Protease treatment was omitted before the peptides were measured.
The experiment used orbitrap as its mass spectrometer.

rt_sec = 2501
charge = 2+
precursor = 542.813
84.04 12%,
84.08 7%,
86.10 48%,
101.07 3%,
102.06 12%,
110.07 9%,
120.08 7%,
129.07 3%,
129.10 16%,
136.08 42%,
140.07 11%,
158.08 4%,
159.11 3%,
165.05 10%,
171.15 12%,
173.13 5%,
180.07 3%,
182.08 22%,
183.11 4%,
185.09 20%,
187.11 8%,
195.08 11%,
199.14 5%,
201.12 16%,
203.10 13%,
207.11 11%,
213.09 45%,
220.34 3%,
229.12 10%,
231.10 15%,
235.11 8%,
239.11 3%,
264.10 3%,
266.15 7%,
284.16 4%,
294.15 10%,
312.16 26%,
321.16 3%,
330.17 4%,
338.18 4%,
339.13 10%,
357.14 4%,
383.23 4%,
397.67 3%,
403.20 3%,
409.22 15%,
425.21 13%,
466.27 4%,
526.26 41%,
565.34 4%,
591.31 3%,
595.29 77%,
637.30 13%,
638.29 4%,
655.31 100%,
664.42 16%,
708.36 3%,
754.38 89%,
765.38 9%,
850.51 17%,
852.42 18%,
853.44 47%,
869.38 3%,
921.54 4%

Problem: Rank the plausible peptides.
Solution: YASVVVKRY [99%]

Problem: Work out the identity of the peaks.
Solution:
* 182.08 = y1+
* 338.18 = y2+
* 466.27 = y3+
* 565.34 = y4+
* 664.42 = y5+
* 850.51 = y7+
* 921.54 = y8+
* 235.11 = b2+
* 321.16 = y2-NH3+
* 403.20 = b4-H2O+
* 207.11 = a2+
* 294.15 = a3+
* 84.08 = imm K-NH3
* 136.08 = imm Y

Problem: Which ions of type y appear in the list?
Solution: y1, y2, y3, y4, y5, y7 and y8.

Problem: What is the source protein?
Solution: Myomesin-1 (MYOM1, P52179), residues 364 to 372.

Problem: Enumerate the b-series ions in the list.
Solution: b2.